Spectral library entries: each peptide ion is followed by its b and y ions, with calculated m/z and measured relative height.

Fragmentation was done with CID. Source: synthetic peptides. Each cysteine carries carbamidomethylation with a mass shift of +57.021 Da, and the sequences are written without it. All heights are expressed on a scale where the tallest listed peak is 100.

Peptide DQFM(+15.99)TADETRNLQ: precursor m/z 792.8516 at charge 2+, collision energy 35
244.093 | 3 <b_2>
260.160 | 3 <y_2>
374.203 | 3 <y_3>
391.161 | 5 <b_3>
530.305 | 17 <y_4>
538.197 | 7 <b_4>
597.775 | 2 <y_10^2+>
606.253 | 2 <b_10^2+>
631.352 | 20 <y_5>
639.244 | 5 <b_5>
663.275 | 18 <b_11^2+>
671.309 | 13 <y_11^2+>
710.281 | 26 <b_6>
719.817 | 100 <b_12^2+>
735.338 | 2 <y_12^2+>
760.395 | 16 <y_6>
825.308 | 5 <b_7>
875.422 | 29 <y_7>
946.459 | 14 <y_8>
954.351 | 7 <b_8>
1047.506 | 20 <y_9>
1055.399 | 8 <b_9>
1194.542 | 10 <y_10>
1211.500 | 16 <b_10>
1325.543 | 10 <b_11>
1341.610 | 5 <y_11>
1438.627 | 35 <b_12>

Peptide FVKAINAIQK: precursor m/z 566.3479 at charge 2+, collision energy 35
247.144 | 7 <b_2>
275.171 | 9 <y_2>
343.713 | 1 <y_6^2+>
375.239 | 5 <b_3>
388.255 | 4 <y_3>
429.266 | 6 <b_8^2+>
443.279 | 100 <y_8^2+>
446.276 | 23 <b_4>
459.293 | 6 <y_4>
493.295 | 17 <b_9^2+>
559.360 | 4 <b_5>
573.336 | 12 <y_5>
673.403 | 5 <b_6>
686.420 | 51 <y_6>
744.440 | 7 <b_7>
757.457 | 99 <y_7>
857.524 | 13 <b_8>
885.552 | 47 <y_8>
984.620 | 4 <y_9>
985.583 | 15 <b_9>

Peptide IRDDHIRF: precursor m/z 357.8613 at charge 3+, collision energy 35
270.192 | 13 <b_2>
286.669 | 30 <y_4^2+>
319.156 | 29 <b_5^2+>
322.187 | 17 <y_2>
344.182 | 100 <y_5^2+>
375.698 | 1 <b_6^2+>
385.219 | 71 <b_3>
401.696 | 6 <y_6^2+>
435.271 | 54 <y_3>
453.749 | 6 <b_7^2+>
479.746 | 5 <y_7^2+>
500.246 | 21 <b_4>
572.330 | 1 <y_4>
637.305 | 5 <b_5>

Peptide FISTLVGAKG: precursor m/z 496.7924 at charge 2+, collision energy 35
204.134 | 2 <y_2>
261.160 | 21 <b_2>
332.193 | 8 <y_4>
348.192 | 3 <b_3>
431.261 | 12 <y_5>
449.239 | 1 <b_4>
459.276 | 5 <b_9^2+>
544.345 | 5 <y_6>
562.324 | 5 <b_5>
645.393 | 5 <y_7>
661.392 | 10 <b_6>
732.425 | 100 <y_8>
789.451 | 6 <b_8>
845.509 | 1 <y_9>

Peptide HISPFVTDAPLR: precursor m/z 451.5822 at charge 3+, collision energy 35
175.119 | 4 <y_1>
193.132 | 3 <y_3^2+>
228.650 | 1 <y_4^2+>
251.150 | 3 <b_2>
286.164 | 3 <y_5^2+>
288.203 | 6 <y_2>
291.655 | 4 <b_5^2+>
336.687 | 93 <y_6^2+>
338.182 | 6 <b_3>
341.190 | 76 <b_6^2+>
385.256 | 54 <y_3>
386.222 | 30 <y_7^2+>
391.713 | 100 <b_7^2+>
435.235 | 6 <b_4>
456.293 | 19 <y_4>
484.745 | 42 <b_9^2+>
571.320 | 57 <y_5>
582.303 | 52 <b_5>
672.367 | 45 <y_6>
681.372 | 63 <b_6>
771.436 | 3 <y_7>
782.420 | 1 <b_7>
897.446 | 3 <b_8>

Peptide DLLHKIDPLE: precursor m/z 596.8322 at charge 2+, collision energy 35
229.118 | 8 <b_2>
261.145 | 4 <y_2>
304.182 | 2 <b_5^2+>
342.202 | 4 <b_3>
357.705 | 1 <y_6^2+>
358.197 | 23 <y_3>
418.237 | 2 <b_7^2+>
426.235 | 11 <y_7^2+>
466.764 | 10 <b_8^2+>
473.224 | 12 <y_4>
479.261 | 10 <b_4>
482.777 | 41 <y_8^2+>
523.306 | 100 <b_9^2+>
539.319 | 23 <y_9^2+>
586.308 | 5 <y_5>
607.356 | 6 <b_5>
714.403 | 21 <y_6>
720.440 | 8 <b_6>
835.467 | 46 <b_7>
851.462 | 31 <y_7>
932.520 | 4 <b_8>
964.546 | 7 <y_8>
1045.604 | 12 <b_9>

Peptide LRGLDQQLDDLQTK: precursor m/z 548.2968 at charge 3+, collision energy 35
248.160 | 7 <y_2>
270.192 | 2 <b_2>
278.166 | 4 <b_5^2+>
342.195 | 10 <b_6^2+>
360.182 | 2 <y_6^2+>
376.219 | 6 <y_3>
406.225 | 49 <b_7^2+>
416.724 | 17 <y_7^2+>
440.298 | 17 <b_4>
462.767 | 51 <b_8^2+>
480.753 | 12 <y_8^2+>
489.303 | 8 <y_4>
520.280 | 17 <b_9^2+>
555.325 | 19 <b_5>
577.794 | 10 <b_10^2+>
602.296 | 3 <y_10^2+>
604.330 | 19 <y_5>
634.336 | 5 <b_11^2+>
683.383 | 13 <b_6>
687.349 | 1 <y_12^2+>
698.365 | 19 <b_12^2+>
719.357 | 100 <y_6>
748.889 | 5 <b_13^2+>
765.400 | 1 <y_13^2+>
811.442 | 19 <b_7>
832.441 | 46 <y_7>
960.500 | 6 <y_8>

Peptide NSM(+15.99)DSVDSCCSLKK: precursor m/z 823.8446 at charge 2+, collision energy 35
275.208 | 10 <y_2>
464.145 | 10 <b_4>
475.324 | 10 <y_4>
551.177 | 7 <b_5>
592.276 | 7 <y_10^2+>
635.354 | 17 <y_5>
650.245 | 14 <b_6>
723.307 | 28 <y_12^2+>
750.792 | 7 <b_13^2+>
765.272 | 41 <b_7>
766.823 | 45 <y_13^2+>
795.385 | 21 <y_6>
882.417 | 100 <y_7>
997.444 | 76 <y_8>
1096.513 | 17 <y_9>
1183.545 | 45 <y_10>
1298.572 | 21 <y_11>
1500.576 | 10 <b_13>

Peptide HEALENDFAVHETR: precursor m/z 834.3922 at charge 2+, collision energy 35
267.109 | 27 <b_2>
276.167 | 24 <y_2>
338.146 | 16 <b_3>
405.209 | 14 <y_3>
430.225 | 6 <y_7^2+>
451.230 | 16 <b_4>
487.738 | 6 <y_8^2+>
542.268 | 92 <y_4>
544.760 | 4 <y_9^2+>
580.273 | 27 <b_5>
609.281 | 8 <y_10^2+>
632.291 | 2 <b_11^2+>
641.337 | 33 <y_5>
665.823 | 24 <y_11^2+>
694.315 | 14 <b_6>
696.813 | 6 <b_12^2+>
701.341 | 55 <y_12^2+>
712.374 | 45 <y_6>
747.336 | 4 <b_13^2+>
765.863 | 33 <y_13^2+>
809.342 | 73 <b_7>
859.442 | 84 <y_7>
956.411 | 18 <b_8>
974.469 | 27 <y_8>
1027.448 | 27 <b_9>
1088.512 | 63 <y_9>
1126.516 | 65 <b_10>
1217.555 | 51 <y_10>
1263.575 | 14 <b_11>
1330.639 | 47 <y_11>
1392.618 | 35 <b_12>
1401.676 | 100 <y_12>
1493.666 | 6 <b_13>
1530.718 | 10 <y_13>

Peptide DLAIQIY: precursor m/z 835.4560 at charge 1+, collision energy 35
295.165 | 3 <y_2>
300.155 | 12 <b_3>
413.239 | 19 <b_4>
541.298 | 67 <b_5>
654.382 | 100 <b_6>

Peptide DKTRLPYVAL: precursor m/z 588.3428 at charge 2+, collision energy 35
203.139 | 5 <y_2>
244.129 | 2 <b_2>
302.207 | 1 <y_3>
345.177 | 2 <b_3>
416.258 | 2 <y_7^2+>
437.743 | 6 <b_7^2+>
465.271 | 8 <y_4>
466.782 | 5 <y_8^2+>
487.277 | 73 <b_8^2+>
501.278 | 5 <b_4>
522.795 | 100 <b_9^2+>
530.829 | 53 <y_9^2+>
562.324 | 9 <y_5>
614.362 | 11 <b_5>
675.408 | 3 <y_6>
711.415 | 5 <b_6>
831.509 | 3 <y_7>
874.478 | 10 <b_7>
932.556 | 10 <y_8>
973.547 | 19 <b_8>
1044.584 | 4 <b_9>

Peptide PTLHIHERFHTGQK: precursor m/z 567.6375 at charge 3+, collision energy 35
199.108 | 6 <b_2>
312.192 | 2 <b_3>
332.193 | 3 <y_3>
414.722 | 2 <b_7^2+>
433.241 | 9 <y_4>
437.238 | 10 <y_7^2+>
449.251 | 9 <b_4>
492.772 | 8 <b_8^2+>
501.759 | 38 <y_8^2+>
562.335 | 3 <b_5>
570.299 | 2 <y_5>
626.831 | 44 <y_10^2+>
634.836 | 15 <b_10^2+>
685.360 | 5 <b_11^2+>
695.360 | 78 <y_11^2+>
699.394 | 6 <b_6>
713.871 | 14 <b_12^2+>
717.368 | 5 <y_6>
751.902 | 100 <y_12^2+>
777.900 | 59 <b_13^2+>
802.426 | 55 <y_13^2+>
828.436 | 3 <b_7>
873.469 | 3 <y_7>
984.537 | 1 <b_8>
1002.512 | 1 <y_8>
1139.570 | 2 <y_9>

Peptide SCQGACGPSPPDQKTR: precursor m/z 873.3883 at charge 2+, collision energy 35
276.167 | 4 <y_2>
376.129 | 1 <b_3>
404.262 | 3 <y_3>
504.187 | 3 <b_5>
532.320 | 46 <y_4>
541.783 | 2 <y_10^2+>
621.798 | 2 <y_11^2+>
647.347 | 6 <y_5>
657.317 | 3 <y_12^2+>
664.218 | 4 <b_6>
685.828 | 16 <y_13^2+>
721.239 | 4 <b_7>
735.809 | 5 <b_14^2+>
744.400 | 25 <y_6>
749.857 | 15 <y_14^2+>
786.333 | 2 <b_15^2+>
818.292 | 2 <b_8>
829.872 | 4 <y_15^2+>
841.453 | 100 <y_7>
905.324 | 6 <b_9>
928.485 | 4 <y_8>
1025.537 | 37 <y_9>
1082.559 | 47 <y_10>
1099.430 | 2 <b_11>
1214.457 | 21 <b_12>
1242.590 | 17 <y_11>
1313.627 | 4 <y_12>
1342.515 | 2 <b_13>
1370.648 | 10 <y_13>
1470.610 | 5 <b_14>
1498.707 | 3 <y_14>
1571.658 | 4 <b_15>